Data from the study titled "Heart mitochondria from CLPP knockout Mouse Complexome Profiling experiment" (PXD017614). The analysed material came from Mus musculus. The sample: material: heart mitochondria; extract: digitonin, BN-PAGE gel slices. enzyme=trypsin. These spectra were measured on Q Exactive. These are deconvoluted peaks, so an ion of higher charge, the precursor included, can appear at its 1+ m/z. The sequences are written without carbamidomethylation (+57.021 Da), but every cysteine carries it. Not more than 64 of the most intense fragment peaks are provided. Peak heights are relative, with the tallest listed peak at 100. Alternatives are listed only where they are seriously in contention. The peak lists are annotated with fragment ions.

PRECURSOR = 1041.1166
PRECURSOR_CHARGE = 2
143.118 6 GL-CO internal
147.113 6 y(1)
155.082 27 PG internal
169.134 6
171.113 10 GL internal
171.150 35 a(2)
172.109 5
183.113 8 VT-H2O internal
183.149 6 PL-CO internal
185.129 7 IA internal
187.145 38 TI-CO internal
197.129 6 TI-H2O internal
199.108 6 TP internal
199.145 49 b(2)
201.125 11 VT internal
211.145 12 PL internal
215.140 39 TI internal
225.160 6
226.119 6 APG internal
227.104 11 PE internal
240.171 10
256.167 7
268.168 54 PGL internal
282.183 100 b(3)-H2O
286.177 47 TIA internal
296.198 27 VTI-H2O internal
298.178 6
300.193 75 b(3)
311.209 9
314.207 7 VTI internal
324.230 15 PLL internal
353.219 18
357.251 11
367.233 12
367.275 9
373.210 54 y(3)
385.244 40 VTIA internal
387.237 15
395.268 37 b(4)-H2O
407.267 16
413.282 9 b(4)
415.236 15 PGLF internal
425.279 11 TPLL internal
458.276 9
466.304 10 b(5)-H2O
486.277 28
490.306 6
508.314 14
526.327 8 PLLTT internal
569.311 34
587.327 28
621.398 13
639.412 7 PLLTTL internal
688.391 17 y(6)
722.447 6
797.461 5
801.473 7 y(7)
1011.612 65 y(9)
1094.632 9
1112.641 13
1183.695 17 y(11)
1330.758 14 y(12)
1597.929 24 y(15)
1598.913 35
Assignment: VVTIAPGLFATPLLTTLPEK (high, 99%)
Molecular formula: C99H165N21O27
Calculated monoisotopic mass: 2080.2184 Da
Precursor mass error: +0.1 ppm
Matched intensity: 74%
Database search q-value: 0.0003
Organism: Mus musculus
Measured neutral mass: 2080.219 Da
Stretches of unproven order: P6-L8, A10-T11, P12-L13, T15-L17, P18-E19